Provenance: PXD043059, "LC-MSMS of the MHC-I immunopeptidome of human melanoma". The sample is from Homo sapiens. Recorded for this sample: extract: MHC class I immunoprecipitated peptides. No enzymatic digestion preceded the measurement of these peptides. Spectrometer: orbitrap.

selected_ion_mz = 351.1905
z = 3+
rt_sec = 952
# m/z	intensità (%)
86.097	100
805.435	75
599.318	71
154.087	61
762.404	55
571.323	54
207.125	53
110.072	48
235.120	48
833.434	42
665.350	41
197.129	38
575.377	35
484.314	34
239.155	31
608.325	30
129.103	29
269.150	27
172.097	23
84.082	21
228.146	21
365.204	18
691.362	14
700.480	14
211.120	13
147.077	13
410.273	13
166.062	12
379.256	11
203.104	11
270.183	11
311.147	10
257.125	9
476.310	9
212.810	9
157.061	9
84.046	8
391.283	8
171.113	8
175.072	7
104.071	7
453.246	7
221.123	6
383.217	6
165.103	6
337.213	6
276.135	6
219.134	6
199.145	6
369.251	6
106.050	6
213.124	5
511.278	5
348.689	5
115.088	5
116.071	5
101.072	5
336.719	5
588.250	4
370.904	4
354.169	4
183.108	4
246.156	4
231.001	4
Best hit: ARHPHPHLS
ID confidence: 0.99
Modifications: none
Elemental formula: C46H70N18O11
Mass error: +2.4 ppm
Intensity explained: 37%
Protein's organism: Bos taurus
Order taken from the database: A1-R2, P4-H5
Peak labels:
mz,ion
86.097,imm L/I
106.050,y1
110.072,imm H
183.108,b3++
211.120,b2-NH3
219.134,y2
228.146,b2
337.213,a3
348.689,b6++
365.204,b3
453.246,y4
571.323,a5
599.318,b5
805.435,a7
833.434,b7